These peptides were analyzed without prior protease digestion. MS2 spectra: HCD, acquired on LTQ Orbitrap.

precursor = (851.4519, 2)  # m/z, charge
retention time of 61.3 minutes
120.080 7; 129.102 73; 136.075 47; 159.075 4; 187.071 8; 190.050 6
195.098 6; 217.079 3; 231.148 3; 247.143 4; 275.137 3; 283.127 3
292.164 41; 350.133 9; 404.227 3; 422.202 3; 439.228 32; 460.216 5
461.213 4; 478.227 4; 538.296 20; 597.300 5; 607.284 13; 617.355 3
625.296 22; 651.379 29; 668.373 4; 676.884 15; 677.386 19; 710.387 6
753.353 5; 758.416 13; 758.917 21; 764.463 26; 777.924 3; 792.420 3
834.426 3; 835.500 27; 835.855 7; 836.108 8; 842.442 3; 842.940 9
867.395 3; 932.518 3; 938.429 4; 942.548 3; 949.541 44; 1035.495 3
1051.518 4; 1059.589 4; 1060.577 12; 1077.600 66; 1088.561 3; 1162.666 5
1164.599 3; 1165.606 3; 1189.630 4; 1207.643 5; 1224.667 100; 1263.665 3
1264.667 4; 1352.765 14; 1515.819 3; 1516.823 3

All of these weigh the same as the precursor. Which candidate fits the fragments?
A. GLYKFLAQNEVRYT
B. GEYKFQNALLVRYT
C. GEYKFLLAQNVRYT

Answer: B
Totals of matched b and y ions: 6 for A, 24 for B and 16 for C.

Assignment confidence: 0.99
Marked peaks:
| m/z | ion |
|---|---|
| 120.080 | immonium F |
| 136.075 | immonium Y |
| 159.075 | a2 |
| 187.071 | b2 |
| 283.127 | y2 |
| 292.164 | YK internal |
| 350.133 | b3 |
| 404.227 | KFQ internal |
| 422.202 | y3-NH3 |
| 439.228 | y3 |
| 460.216 | b4-H2O |
| 461.213 | FQNA internal |
| 478.227 | b4 |
| 538.296 | y4 |
| 597.300 | a5 |
| 607.284 | b5-H2O |
| 625.296 | b5 |
| 651.379 | y5 |
| 668.373 | y11-NH3++ |
| 676.884 | y11++ |
| 677.386 | y11++ 13C |
| 710.387 | b12++ |
| 753.353 | b6 |
| 758.416 | y12++ |
| 758.917 | y12++ 13C |
| 764.463 | y6 |
| 835.500 | y7 |
| 842.442 | p-H2O++ |
| 842.940 | p-NH3++ |
| 867.395 | b7 |
| 932.518 | y8-NH3 |
| 938.429 | b8 |
| 949.541 | y8 |
| 1051.518 | b9 |
| 1059.589 | y9-H2O |
| 1060.577 | y9-NH3 |
| 1077.600 | y9 |
| 1164.599 | b10 |
| 1165.606 | b10 13C |
| 1207.643 | y10-NH3 |
| 1224.667 | y10 |
| 1263.665 | b11 |
| 1264.667 | b11 13C |
| 1352.765 | y11 |
| 1515.819 | y12 |
| 1516.823 | y12 13C |